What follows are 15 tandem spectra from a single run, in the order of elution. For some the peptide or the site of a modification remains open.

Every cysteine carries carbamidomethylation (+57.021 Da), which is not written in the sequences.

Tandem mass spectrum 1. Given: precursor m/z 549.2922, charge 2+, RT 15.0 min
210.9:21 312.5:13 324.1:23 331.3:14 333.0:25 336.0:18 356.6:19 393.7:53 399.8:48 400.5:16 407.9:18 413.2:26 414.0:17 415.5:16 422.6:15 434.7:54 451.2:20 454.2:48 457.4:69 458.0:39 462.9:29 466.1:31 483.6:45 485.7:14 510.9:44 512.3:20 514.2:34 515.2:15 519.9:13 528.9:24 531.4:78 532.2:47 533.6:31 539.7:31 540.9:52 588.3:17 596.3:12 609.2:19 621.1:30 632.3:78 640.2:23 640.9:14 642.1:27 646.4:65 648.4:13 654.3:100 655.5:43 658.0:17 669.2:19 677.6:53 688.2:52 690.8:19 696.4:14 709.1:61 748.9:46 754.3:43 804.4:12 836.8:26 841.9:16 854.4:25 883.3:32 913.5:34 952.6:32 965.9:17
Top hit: SPAPIHSFKN
Estimated confidence: 75%
Matched peaks:
632.3,y5
913.5,y8
457.4,y8²⁺
466.1,b5

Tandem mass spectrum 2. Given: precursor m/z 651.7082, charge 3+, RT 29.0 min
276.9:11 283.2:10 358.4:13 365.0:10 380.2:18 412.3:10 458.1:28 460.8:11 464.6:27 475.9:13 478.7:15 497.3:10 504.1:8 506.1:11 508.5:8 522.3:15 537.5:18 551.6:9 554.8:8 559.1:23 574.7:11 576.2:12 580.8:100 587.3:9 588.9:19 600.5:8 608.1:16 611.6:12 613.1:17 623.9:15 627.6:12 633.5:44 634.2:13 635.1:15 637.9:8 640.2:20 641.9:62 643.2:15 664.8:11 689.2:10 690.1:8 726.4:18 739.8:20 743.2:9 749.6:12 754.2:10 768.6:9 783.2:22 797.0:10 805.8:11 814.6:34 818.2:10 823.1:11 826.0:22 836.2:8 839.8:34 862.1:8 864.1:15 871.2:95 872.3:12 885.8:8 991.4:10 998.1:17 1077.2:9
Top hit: LVIEGNKPLNGEITISGAK
Estimated confidence: 99%
Matched peaks:
576.2,y6
600.5,y12²⁺
814.6,y16²⁺
871.2,y17²⁺
739.8,b14²⁺
839.8,b16²⁺
862.1,y17-H2O²⁺

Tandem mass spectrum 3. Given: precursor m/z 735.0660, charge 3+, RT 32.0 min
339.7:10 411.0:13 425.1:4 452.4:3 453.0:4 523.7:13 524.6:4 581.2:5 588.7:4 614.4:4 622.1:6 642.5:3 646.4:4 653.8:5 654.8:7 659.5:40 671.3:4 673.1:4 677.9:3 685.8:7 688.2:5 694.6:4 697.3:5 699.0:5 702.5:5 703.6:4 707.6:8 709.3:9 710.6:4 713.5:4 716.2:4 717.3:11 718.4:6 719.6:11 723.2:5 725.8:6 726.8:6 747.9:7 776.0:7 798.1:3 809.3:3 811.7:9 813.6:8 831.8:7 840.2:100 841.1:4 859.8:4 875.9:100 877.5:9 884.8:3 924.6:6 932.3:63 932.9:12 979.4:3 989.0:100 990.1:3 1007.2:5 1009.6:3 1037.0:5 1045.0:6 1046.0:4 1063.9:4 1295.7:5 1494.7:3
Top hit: ILLIAGQGETLQDAQDKAYR
Estimated confidence: 90%
Matched peaks:
654.8,y11²⁺
719.6,y12²⁺
1494.7,y13
747.9,y13²⁺
811.7,y14²⁺
840.2,y15²⁺
875.9,y16²⁺
932.3,y17²⁺
989.0,y18²⁺
709.3,b7
877.5,b9-H2O

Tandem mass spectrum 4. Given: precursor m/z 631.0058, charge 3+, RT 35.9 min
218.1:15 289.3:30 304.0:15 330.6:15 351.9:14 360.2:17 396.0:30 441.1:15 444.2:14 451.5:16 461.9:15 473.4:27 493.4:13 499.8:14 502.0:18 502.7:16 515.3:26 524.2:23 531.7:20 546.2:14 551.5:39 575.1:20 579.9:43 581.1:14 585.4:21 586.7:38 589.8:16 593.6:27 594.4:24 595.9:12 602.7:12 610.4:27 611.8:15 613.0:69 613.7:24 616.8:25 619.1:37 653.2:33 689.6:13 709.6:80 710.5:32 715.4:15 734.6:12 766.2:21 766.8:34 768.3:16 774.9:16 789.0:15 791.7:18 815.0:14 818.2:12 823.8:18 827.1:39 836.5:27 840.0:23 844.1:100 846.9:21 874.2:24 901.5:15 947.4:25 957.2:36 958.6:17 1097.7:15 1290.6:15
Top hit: GYQLVQEKTEELLNAR
Estimated confidence: 99%
Matched peaks:
360.2,y3
586.7,y5
836.5,y14²⁺
689.6,b6
653.2,b11²⁺
709.6,b12²⁺
766.8,b13²⁺
823.8,b14²⁺
827.1,y14-H2O²⁺
579.9,b10-H2O²⁺
473.4,y4 or y8²⁺
515.3,y13³⁺ or b9-H2O²⁺
715.4,y6 or y12²⁺

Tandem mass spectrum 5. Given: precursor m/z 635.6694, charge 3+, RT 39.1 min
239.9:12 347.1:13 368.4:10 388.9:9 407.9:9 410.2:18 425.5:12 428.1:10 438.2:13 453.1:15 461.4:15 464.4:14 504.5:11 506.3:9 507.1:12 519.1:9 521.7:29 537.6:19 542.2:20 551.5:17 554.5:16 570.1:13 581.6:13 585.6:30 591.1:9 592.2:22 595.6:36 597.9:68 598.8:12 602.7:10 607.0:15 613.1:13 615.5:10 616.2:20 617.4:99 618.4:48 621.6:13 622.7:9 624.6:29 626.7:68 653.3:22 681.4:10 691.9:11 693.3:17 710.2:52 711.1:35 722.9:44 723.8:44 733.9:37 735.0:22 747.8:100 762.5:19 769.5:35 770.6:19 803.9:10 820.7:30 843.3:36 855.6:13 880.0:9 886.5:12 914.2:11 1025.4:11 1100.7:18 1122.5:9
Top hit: HASEVFQIGLIGYTNAGK
Estimated confidence: 90%
Matched peaks:
653.3,y6
710.2,y7
542.2,b10²⁺
626.7,b12²⁺
880.0,b17²⁺
693.3,y7-NH3
506.3,b5-H2O

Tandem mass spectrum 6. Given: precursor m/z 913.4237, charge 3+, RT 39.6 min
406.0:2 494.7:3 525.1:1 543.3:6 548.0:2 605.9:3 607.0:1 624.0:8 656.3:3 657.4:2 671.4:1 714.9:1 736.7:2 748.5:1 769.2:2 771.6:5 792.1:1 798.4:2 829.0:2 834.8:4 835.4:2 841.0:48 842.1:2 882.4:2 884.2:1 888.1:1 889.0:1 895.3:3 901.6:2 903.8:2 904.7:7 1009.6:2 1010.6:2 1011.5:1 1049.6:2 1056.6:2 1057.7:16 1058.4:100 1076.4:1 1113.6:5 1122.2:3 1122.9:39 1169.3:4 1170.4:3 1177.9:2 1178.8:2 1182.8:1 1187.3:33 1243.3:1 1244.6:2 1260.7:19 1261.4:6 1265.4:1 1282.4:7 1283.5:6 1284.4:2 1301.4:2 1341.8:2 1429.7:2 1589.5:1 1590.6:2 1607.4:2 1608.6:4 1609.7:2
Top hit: SMFEEPNQTMAEQIAYYEAKETK
Estimated confidence: 90%
Matched peaks:
1009.6,y17²⁺
1058.4,y18²⁺
1122.9,y19²⁺
1187.3,y20²⁺
1260.7,y21²⁺
841.0,y21³⁺
1113.6,y19-H2O²⁺

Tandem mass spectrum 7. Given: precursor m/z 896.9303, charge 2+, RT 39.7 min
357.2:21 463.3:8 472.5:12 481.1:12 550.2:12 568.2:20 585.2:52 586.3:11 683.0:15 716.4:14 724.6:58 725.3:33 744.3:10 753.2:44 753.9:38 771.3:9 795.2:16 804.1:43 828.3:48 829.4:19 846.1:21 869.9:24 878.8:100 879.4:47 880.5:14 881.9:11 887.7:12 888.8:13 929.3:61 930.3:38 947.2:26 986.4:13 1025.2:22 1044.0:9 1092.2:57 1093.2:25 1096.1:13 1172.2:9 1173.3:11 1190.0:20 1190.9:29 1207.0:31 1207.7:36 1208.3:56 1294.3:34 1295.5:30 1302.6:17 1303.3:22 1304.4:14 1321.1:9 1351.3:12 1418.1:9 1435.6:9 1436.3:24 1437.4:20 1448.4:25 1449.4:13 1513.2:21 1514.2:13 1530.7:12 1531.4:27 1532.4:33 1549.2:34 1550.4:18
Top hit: EGTGPGSDYTGWIDLPK
Estimated confidence: 99%
Matched peaks:
357.2,y3
585.2,y5
771.3,y6
828.3,y7
929.3,y8
1092.2,y9
1207.7,y10
1294.3,y11
1351.3,y12
1448.4,y13
724.6,y13²⁺
753.2,y14²⁺
804.1,y15²⁺
1208.3,b12
1436.3,b14
1549.2,b15
481.1,b6-H2O
683.0,b8-H2O
846.1,b9-H2O
947.2,b10-H2O
1303.3,b13-H2O
1531.4,b15-H2O
568.2,y5-NH3 or b7-H2O
887.7,precursor-H2O²⁺
586.3,y5 isotope
829.4,y7 isotope
930.3,y8 isotope
1093.2,y9 isotope
1295.5,y11 isotope
1304.4,b13-H2O isotope
1437.4,b14 isotope
1449.4,y13 isotope

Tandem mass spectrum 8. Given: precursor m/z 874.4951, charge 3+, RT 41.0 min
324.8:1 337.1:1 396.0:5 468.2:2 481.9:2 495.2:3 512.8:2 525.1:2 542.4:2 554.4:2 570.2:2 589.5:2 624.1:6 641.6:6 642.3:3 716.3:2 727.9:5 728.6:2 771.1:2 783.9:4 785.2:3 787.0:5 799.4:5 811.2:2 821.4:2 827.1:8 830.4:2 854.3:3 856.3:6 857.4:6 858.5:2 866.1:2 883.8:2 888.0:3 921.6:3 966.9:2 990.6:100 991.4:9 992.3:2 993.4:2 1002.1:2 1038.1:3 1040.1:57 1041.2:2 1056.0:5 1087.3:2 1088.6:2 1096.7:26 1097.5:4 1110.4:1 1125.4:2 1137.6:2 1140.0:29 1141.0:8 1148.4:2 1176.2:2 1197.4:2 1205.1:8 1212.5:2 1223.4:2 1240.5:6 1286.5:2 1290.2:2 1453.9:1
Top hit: AAAESIVPNTTGAAKAIGDVLPELKGK
Estimated confidence: 90%
Matched peaks:
990.6,y20²⁺
1040.1,y21²⁺
1096.7,y22²⁺
1140.0,y23²⁺
1240.5,y25²⁺
642.3,b7

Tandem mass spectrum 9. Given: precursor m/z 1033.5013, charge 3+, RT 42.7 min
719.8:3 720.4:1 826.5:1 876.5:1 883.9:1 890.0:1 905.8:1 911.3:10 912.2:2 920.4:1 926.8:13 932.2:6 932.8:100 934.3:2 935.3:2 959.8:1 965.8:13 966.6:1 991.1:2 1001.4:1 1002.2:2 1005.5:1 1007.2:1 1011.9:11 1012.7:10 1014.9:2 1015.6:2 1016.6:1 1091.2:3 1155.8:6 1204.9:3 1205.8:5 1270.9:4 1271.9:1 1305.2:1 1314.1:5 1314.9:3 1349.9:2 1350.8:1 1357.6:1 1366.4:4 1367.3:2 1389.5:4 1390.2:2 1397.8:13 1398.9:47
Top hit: GFVPASMVEDHFVEDFSSYKGKVM[+15.9949]TFK
Estimated confidence: 90%
Matched peaks:
719.8,y12²⁺
1091.2,y18²⁺
1155.8,y19²⁺
1314.1,y22²⁺
1349.9,y23²⁺
1397.8,y24²⁺
932.8,y24³⁺

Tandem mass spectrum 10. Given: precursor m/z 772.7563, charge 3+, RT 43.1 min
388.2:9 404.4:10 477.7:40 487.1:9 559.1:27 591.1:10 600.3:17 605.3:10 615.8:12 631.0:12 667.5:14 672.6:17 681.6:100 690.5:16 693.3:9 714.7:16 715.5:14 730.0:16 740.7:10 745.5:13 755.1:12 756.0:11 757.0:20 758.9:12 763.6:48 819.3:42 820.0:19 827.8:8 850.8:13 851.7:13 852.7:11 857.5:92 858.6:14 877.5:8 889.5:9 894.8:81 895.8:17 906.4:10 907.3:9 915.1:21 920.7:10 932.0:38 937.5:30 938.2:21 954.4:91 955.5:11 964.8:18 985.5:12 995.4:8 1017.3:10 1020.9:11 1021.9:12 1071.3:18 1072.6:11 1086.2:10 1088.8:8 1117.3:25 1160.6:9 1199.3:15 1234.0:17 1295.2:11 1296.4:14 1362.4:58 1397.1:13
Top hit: KLSELADEVTLYPQELVNVR
Estimated confidence: 99%
Matched peaks:
388.2,y3
487.1,y4
857.5,y7
954.4,y8
477.7,y8²⁺
1117.3,y9
615.8,y10²⁺
1362.4,b12
681.6,b12²⁺
964.8,b17²⁺
1021.9,b18²⁺
906.4,b16-H2O²⁺
600.3,y5 or b11²⁺
985.5,b9 or y17-H2O²⁺
858.6,y7 isotope
955.5,y8 isotope

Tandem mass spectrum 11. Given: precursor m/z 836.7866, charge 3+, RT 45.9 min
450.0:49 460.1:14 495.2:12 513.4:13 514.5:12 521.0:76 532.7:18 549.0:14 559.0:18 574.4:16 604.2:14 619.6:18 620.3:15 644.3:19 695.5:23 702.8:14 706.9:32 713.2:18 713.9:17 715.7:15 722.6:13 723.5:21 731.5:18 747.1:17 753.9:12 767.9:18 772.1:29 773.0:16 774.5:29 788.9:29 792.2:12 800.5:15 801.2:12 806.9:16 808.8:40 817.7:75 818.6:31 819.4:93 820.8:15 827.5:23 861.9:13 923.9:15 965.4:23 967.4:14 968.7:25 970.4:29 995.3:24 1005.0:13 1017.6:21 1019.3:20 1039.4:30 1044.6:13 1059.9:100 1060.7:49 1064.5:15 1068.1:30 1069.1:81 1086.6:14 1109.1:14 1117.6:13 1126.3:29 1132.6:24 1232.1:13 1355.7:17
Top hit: LYIPEQMGMRNPIYATSIGLIK
Estimated confidence: 90%
Matched peaks:
731.5,y7
965.4,y9
723.5,y13²⁺
788.9,y14²⁺
817.7,y15²⁺
1059.9,y19²⁺ or b19-H2O²⁺

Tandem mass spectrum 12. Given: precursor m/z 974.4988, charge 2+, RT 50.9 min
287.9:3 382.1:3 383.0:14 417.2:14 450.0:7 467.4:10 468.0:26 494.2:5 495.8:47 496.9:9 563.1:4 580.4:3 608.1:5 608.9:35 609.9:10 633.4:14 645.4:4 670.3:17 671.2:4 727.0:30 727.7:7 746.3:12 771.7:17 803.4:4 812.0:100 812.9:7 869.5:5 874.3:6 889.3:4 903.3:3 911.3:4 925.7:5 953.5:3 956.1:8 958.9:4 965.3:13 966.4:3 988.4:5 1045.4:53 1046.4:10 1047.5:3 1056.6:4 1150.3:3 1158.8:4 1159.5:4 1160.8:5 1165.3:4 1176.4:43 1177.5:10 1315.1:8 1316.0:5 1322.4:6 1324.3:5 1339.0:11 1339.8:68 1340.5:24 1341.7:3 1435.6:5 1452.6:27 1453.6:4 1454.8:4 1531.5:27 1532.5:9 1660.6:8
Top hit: [-17.0265]-QVDGIIYMGNKITDELR
Estimated confidence: 99%
Matched peaks:
287.9,y2
417.2,y3
633.4,y5
746.3,y6
874.3,y7
988.4,y8
1045.4,y9
1176.4,y10
1339.8,y11
670.3,y11²⁺
1452.6,y12
727.0,y12²⁺
812.0,y14²⁺
869.5,y15²⁺
383.0,b4
495.8,b5
608.9,b6
903.3,b8
1531.5,b14
1660.6,b15
1159.5,y10-NH3
1322.4,y11-NH3
1435.6,y12-NH3
468.0,a5
965.3,precursor-H2O²⁺
496.9,b5 isotope
609.9,b6 isotope
1046.4,y9 isotope
1177.5,y10 isotope
1453.6,y12 isotope
1532.5,b14 isotope

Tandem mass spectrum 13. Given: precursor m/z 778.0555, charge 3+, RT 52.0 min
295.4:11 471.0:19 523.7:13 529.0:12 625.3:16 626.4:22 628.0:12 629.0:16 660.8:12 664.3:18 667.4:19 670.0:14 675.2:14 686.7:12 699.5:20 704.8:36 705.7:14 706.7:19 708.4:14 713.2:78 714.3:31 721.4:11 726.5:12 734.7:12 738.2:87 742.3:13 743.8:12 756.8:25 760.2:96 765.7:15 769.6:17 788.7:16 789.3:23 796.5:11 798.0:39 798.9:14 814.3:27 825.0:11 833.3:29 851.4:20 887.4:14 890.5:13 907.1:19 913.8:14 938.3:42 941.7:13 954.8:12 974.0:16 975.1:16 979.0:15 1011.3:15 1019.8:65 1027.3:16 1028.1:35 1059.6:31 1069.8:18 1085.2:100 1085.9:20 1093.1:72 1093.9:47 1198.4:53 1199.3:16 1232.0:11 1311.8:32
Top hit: FFLHFGDLTDSSNLAM[+15.9949]LIM[+15.9949]K
Estimated confidence: 99%
Matched peaks:
667.4,y5
738.2,y6
851.4,y7
628.0,y11²⁺
1093.1,y19²⁺
798.0,b14²⁺
907.1,b16²⁺
664.3,a5
833.3,b15²⁺ or y7-H2O
1019.8,y18²⁺ or b18²⁺

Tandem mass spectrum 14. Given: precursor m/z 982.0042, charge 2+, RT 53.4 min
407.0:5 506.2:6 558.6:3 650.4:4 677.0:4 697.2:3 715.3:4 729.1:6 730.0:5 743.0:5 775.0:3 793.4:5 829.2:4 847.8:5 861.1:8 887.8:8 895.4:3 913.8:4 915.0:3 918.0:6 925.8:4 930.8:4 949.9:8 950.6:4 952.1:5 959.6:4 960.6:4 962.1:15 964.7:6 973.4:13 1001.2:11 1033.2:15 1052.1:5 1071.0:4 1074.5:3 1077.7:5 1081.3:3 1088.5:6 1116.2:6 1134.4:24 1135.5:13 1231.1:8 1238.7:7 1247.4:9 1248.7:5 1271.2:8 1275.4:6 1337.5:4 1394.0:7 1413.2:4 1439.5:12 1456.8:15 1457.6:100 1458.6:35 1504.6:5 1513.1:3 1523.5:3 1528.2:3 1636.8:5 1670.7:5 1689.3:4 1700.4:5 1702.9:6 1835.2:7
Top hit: YVDGAPLITATFSSVFM[+15.9949]K
Estimated confidence: 90%
Matched peaks:
861.1,y7
962.1,y8
1033.2,y9
1134.4,y10
1247.4,y11
1457.6,y13
729.1,y13²⁺
793.4,y15²⁺
829.2,b8
1001.2,b10
1116.2,y10-H2O
1439.5,y13-H2O
1504.6,b15-H2O
407.0,a4
1135.5,y10 isotope
1458.6,y13 isotope

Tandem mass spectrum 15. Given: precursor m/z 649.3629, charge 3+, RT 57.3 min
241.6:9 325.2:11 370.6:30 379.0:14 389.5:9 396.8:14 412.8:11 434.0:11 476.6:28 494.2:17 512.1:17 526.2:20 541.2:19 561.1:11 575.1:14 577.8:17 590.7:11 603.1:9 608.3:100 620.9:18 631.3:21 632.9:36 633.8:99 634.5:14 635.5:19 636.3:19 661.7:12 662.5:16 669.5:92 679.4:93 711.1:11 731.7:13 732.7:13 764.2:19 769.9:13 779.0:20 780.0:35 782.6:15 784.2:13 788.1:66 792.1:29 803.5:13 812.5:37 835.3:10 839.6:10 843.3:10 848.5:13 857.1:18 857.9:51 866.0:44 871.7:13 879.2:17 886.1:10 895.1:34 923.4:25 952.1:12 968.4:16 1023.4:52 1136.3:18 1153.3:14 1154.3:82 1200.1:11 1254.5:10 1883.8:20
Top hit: TLGVIGLGAIGAMLANDGFR
Estimated confidence: 99%
Matched peaks:
379.0,y3
494.2,y4
608.3,y5
679.4,y6
792.1,y7
396.8,y7²⁺
923.4,y8
526.2,y10²⁺
731.7,y15²⁺
788.1,y16²⁺
866.0,y18²⁺
541.2,b6
711.1,b8
476.6,b11²⁺
1023.4,b12
512.1,b12²⁺
1154.3,b13
577.8,b13²⁺
634.5,b14²⁺
669.5,b15²⁺
784.2,b17²⁺
812.5,b18²⁺
886.1,b19²⁺
636.3,b7-H2O
764.2,b9-H2O

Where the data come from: Sample source (organism): Trichococcus patagoniensis. Experimental condition: strain: DSM 18806T; material: cells; treatment: growth at 0 °C; extract: French press lysate, in-gel tryptic digest; fraction: gel slice c. Digestion: trypsin. These are CID spectra acquired on LTQ Orbitrap. Low-resolution MS/MS; allow 0.5 m/z on fragment masses.